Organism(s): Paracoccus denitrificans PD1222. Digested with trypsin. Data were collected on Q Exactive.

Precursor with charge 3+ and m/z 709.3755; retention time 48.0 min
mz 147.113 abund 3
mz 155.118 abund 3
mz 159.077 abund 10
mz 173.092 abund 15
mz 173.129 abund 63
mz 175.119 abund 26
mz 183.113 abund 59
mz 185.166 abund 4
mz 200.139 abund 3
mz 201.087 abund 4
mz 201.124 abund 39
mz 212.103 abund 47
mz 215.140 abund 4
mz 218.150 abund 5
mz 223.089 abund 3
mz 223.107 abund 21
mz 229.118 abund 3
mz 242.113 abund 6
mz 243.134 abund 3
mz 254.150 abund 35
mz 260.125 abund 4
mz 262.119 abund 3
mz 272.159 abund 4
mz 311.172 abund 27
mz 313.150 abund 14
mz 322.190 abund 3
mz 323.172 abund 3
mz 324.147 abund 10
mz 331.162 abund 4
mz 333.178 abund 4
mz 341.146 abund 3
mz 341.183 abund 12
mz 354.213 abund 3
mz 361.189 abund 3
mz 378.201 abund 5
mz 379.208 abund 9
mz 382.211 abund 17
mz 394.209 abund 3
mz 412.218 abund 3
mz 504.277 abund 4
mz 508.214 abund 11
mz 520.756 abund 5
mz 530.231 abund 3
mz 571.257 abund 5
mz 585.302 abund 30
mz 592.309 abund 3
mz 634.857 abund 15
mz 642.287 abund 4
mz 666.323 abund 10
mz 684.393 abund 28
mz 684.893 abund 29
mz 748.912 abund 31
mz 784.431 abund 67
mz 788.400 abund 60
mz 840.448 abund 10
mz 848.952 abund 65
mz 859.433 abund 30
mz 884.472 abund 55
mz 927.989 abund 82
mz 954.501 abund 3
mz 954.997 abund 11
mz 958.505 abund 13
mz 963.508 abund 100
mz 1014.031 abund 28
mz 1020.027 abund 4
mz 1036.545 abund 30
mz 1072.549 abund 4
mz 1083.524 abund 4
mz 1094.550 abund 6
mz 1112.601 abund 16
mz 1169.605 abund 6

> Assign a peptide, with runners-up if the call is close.
1. VTASAEAEVRPQVNGIVTER | 0.99

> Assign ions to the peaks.
159.077 internal AS
173.092 internal TA
173.129 a2
175.119 y1
183.113 b2-H2O
201.087 internal AE
201.124 b2
229.118 internal EV
242.113 internal TAS-H2O
254.150 b3-H2O
260.125 internal TAS
272.159 b3
331.162 internal TASA
341.183 b4-H2O
412.218 b5-H2O
504.277 y4
634.857 y11 2+
684.393 y12 2+
684.893 y12 2+ isotope
748.912 y13 2+
784.431 y14 2+
840.448 y15-NH3 2+
848.952 y15 2+
884.472 y16 2+
927.989 y17 2+
954.501 y18-H2O 2+
954.997 y18-NH3 2+
963.508 y18 2+
1014.031 y19 2+
1094.550 b11-NH3
1112.601 y10